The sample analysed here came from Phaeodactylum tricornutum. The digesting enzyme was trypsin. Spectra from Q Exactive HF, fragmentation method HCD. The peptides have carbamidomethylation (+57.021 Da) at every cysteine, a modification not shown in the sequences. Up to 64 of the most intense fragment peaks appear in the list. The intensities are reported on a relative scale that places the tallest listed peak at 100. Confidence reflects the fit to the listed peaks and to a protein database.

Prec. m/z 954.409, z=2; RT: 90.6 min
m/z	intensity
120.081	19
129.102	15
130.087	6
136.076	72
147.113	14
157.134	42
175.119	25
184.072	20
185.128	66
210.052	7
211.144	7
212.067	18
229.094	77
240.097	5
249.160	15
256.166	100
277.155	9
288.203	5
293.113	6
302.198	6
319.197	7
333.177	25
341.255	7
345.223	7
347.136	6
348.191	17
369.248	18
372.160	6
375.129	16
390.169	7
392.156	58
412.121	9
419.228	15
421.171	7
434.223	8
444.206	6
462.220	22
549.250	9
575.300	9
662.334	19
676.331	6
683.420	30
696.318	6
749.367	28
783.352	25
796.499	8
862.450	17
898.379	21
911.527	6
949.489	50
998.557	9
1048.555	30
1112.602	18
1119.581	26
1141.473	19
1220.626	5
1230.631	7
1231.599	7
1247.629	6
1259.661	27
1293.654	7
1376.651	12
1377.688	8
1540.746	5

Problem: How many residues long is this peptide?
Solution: Its length is 16 residues.

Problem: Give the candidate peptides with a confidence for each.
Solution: NNYIDFGWDSFDDATK
ID confidence: 99%

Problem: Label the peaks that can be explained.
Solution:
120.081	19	immonium F
129.102	15	y_1-H2O
130.087	6	y_1-NH3
136.076	72	immonium Y
147.113	14	y_1
157.134	42	?
175.119	25	?
184.072	20	?
185.128	66	?
210.052	7	?
211.144	7	?
212.067	18	b_2-NH3
229.094	77	b_2
240.097	5	?
249.160	15	?
256.166	100	?
277.155	9	?
288.203	5	?
293.113	6	?
302.198	6	?
319.197	7	y_3
333.177	25	?
341.255	7	?
345.223	7	?
347.136	6	?
348.191	17	?
369.248	18	?
372.160	6	?
375.129	16	b_3-NH3
390.169	7	?
392.156	58	b_3
412.121	9	?
419.228	15	?
421.171	7	?
434.223	8	y_4
444.206	6	?
462.220	22	?
549.250	9	y_5
575.300	9	?
662.334	19	?
676.331	6	?
683.420	30	?
696.318	6	y_6
749.367	28	?
783.352	25	y_7
796.499	8	?
862.450	17	?
898.379	21	y_8
911.527	6	?
949.489	50	?
998.557	9	?
1048.555	30	?
1112.602	18	?
1119.581	26	?
1141.473	19	y_10
1220.626	5	?
1230.631	7	?
1231.599	7	?
1247.629	6	?
1259.661	27	?
1293.654	7	?
1376.651	12	?
1377.688	8	?
1540.746	5	?
Another precursor seems to contribute: AIALYEQAVSLSSLEGEK [z=2] - b_2 at 185.13 | b_3 at 256.17 | y_3 at 333.18 | b_4 at 369.25 | y_4 at 462.22 | y_5 at 575.30 | y_6 at 662.33 | y_7 at 749.37 | y_8 at 862.45 | y_10 at 1048.56 | y_11 at 1119.58